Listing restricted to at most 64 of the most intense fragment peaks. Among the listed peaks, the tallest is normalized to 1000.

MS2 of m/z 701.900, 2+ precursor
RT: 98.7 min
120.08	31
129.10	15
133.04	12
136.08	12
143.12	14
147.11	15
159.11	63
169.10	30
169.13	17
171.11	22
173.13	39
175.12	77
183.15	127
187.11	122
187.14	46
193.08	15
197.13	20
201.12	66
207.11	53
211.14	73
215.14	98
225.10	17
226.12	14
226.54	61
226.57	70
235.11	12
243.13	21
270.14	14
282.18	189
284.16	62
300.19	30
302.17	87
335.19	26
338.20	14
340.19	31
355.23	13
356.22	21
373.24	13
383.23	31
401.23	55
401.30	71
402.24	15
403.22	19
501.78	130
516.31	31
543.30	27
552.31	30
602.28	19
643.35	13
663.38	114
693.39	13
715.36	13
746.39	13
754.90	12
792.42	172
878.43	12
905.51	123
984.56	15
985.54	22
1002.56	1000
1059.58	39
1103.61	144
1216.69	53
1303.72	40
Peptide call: VSLTPLEFDLLR
How sure: firm
Elemental formula: C65H107N15O19 | Share of listed intensity explained: 82% | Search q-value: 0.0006 | Protein match: DNA-binding response regulator (CBS1_08385, A0ABX5QTY5) | Location: 159-170 | Protein's organism: Fervidobacterium changbaicum | Residues the ladder does not order: D9-L11
Assignments: y1+ 175.12, y4+ 516.31, y5+ 663.38, y6+ 792.42, y7+ 905.51, y8+ 1002.56, y8++ 501.78, y9+ 1103.61, y9++ 552.31, y10+ 1216.69, y11+ 1303.72, b2+ 187.11, b3+ 300.19, y8-H2O+ 984.56, y8-NH3+ 985.54, y9-H2O++ 543.30, y11-H2O++ 643.35, b2-H2O+ 169.10, b3-H2O+ 282.18, b4-H2O+ 383.23, a2+ 159.11, precursor-NH3++ 693.39, internal SL-CO 173.13, internal PL-CO 183.15, internal LT-CO 187.14, internal LT-H2O 197.13, internal SL 201.12, internal PL 211.14, internal LT 215.14, internal LE 243.13, internal SLT-H2O 284.16, internal SLT 302.17, internal PLEFD 602.28, internal PLEFDL 715.36, immonium F 120.08

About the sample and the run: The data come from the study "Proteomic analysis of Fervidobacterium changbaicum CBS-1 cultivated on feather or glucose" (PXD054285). The sample was taken from Fervidobacterium changbaicum. Sample conditions: strain: CBS-1; genome: CP026721. Protein cleavage by trypsin. MS used: Orbitrap Exploris 480.